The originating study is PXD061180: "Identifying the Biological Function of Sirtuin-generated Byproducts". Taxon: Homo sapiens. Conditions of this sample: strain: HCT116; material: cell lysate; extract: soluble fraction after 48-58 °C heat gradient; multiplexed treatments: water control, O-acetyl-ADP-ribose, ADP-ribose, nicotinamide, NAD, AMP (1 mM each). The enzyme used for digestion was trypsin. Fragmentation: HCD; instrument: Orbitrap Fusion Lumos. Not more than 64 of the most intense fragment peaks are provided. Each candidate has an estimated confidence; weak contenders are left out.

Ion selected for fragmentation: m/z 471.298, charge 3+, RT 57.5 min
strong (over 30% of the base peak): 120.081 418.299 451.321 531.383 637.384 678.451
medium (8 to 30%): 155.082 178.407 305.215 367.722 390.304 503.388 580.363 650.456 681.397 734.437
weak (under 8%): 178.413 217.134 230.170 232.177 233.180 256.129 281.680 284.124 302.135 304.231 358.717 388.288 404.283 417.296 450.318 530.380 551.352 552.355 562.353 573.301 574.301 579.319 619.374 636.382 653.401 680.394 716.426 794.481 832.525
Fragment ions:
451.321 → y1
580.363 → y2
637.384 → y3
734.437 → y4
367.722 → y4^2
418.299 → b1
531.383 → b2
678.451 → b3
832.525 → b5
562.353 → y2-18
281.680 → y2-18^2
619.374 → y3-18
716.426 → y4-18
358.717 → y4-18^2
390.304 → a1
503.388 → a2
650.456 → a3
155.082 → PG internal
284.124 → PGE internal
120.081 → F immonium
305.215 → intact tag
Shortlist:
- (+304.21)-LIFPGEK(+304.21), probability 99%
Modified residues: a TMTpro tag on the N-terminus and a TMTpro tag on K7 | Chemical formula: C55[13C]14H112N10[15N]4O16 | Calculated mass: 1410.8732 Da | Share of listed intensity explained: 87% | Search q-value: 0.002 | Protein's organism: Homo sapiens | Measured neutral mass: 1410.872 Da